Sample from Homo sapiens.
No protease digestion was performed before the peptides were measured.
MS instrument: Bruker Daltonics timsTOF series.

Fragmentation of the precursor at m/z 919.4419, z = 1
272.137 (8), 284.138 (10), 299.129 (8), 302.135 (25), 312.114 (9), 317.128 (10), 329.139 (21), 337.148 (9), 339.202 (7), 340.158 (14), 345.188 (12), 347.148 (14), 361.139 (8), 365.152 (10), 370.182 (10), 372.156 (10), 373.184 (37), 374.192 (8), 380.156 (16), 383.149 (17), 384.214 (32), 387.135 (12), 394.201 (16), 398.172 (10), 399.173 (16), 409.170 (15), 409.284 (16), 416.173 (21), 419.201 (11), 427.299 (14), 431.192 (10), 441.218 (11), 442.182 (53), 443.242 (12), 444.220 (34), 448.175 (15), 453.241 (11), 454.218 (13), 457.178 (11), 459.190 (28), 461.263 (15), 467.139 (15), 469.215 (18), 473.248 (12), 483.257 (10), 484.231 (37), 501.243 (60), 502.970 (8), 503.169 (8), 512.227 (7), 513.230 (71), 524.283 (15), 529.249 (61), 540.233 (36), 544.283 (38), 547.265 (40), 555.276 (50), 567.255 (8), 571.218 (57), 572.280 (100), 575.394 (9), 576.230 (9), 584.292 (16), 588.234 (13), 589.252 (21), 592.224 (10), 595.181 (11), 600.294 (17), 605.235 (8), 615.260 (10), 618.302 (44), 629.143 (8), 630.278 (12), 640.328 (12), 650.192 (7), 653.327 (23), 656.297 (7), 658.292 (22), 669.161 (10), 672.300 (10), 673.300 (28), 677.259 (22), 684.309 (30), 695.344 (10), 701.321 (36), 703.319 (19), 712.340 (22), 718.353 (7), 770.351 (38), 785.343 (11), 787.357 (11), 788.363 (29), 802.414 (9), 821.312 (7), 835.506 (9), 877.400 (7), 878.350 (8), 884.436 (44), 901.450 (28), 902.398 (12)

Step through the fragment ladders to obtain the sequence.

The precursor ion (m/z 919.4419, charge 1+) has a neutral mass of 918.435 Da.

b ladder, starting at 1.007 for a proton, read from the N-terminus:
b 302.135: +301.128 = a gap of unknown composition
b 373.184: +71.049 = A
b 444.220: +71.036 = A
b 572.280: +128.060 = Q
b 701.321: +129.041 = E
b 788.363: +87.042 = S
Remaining mass between the last b ion and MH+ - H2O: 113.07 = L/I

That gives <gap 301.128>AAQESL; these steps do not settle the rest. Each L may be isoleucine.

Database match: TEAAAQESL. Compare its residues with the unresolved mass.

301.128 = TEA (calculated 301.127)
Peptide mass: 918.429 Da (calculated).

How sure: fairly high
Peak labels: 547.265 [y5]; 618.302 [y6]; 302.135 [b3]; 373.184 [b4]; 444.220 [b5]; 572.280 [b6]; 701.321 [b7]; 788.363 [b8]; 529.249 [y5-H2O]; 600.294 [y6-H2O]; 672.300 [y7-NH3]; 684.309 [b7-NH3]; 770.351 [b8-H2O]; 345.188 [a4]; 544.283 [a6]; 901.450 [prec-H2O]; 902.398 [prec-NH3]; 374.192 [b4 isotope]